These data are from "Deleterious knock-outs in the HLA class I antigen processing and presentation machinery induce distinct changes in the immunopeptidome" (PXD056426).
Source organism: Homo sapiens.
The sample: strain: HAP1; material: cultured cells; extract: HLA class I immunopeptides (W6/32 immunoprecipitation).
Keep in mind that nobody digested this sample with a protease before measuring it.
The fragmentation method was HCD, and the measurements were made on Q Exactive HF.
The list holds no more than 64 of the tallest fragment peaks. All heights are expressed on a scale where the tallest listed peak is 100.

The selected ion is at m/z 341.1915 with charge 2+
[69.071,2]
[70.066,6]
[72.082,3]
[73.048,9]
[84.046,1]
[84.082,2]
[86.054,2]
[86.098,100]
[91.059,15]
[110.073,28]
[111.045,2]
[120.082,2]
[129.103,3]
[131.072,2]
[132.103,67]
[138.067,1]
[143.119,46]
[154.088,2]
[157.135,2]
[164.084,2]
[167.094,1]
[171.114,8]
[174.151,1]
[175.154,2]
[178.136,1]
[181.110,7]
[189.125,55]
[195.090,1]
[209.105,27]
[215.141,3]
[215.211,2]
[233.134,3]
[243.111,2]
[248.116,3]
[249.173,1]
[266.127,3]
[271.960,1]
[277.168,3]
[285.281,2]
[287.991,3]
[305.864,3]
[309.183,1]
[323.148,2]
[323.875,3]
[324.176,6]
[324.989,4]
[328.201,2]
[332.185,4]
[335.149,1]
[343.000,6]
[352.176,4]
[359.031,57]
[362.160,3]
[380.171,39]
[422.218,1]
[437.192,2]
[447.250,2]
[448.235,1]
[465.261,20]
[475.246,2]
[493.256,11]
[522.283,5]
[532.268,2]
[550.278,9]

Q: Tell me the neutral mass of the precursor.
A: Multiplying (m/z − 1.00728) by 2 gives a neutral mass of 680.368 Da.

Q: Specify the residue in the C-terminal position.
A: Leucine or isoleucine, L/I.

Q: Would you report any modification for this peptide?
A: Nope.

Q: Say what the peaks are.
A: 132.103 (y1) | 189.125 (y2) | 209.105 (b2) | 266.127 (b3) | 323.148 (b4) | 380.171 (b5) | 493.256 (b6) | 550.278 (b7) | 171.114 (y2-H2O) | 248.116 (b3-H2O) | 362.160 (b5-H2O) | 475.246 (b6-H2O) | 532.268 (b7-H2O) | 181.110 (a2) | 352.176 (a5) | 465.261 (a6) | 522.283 (a7) | 332.185 (precursor-H2O++) | 243.111 (internal-AGGG) | 86.098 (immonium L/I) | 110.073 (immonium H)

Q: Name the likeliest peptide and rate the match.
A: HAGGGIGL (confidence 99%)

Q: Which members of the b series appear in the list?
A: b2, b3, b4, b5, b6 and b7.